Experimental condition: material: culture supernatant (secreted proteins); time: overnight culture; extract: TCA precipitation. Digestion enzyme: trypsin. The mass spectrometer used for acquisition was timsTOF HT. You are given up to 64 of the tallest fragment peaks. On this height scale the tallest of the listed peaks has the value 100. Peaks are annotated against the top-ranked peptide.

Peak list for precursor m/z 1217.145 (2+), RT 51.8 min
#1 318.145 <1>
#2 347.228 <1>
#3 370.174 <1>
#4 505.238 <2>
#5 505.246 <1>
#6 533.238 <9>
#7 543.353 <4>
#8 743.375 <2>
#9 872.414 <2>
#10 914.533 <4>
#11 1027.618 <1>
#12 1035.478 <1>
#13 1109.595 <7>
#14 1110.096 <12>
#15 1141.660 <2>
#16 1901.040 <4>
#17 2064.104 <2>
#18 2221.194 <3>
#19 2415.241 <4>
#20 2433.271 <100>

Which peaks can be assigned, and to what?
347.228 y3+, 543.353 y5+, 914.533 y9+, 1027.618 y10+, 1141.660 y11+, 1901.040 y18+, 2064.104 y19+, 1109.595 y21++, 370.174 b4+, 533.238 b5+, 743.375 b7+, 872.414 b8+, 1035.478 b9+, 2433.271 precursor+, 318.145 int PGY, 1110.096 y21++ iso1

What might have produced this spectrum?
TNPGYPIEYSAVNIGSNLPVTVK
Est. probability: 99%

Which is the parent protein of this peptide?
Thiol-activated cytolysin (D1632_04110, A0A3M7LGC3), residues 355 to 377.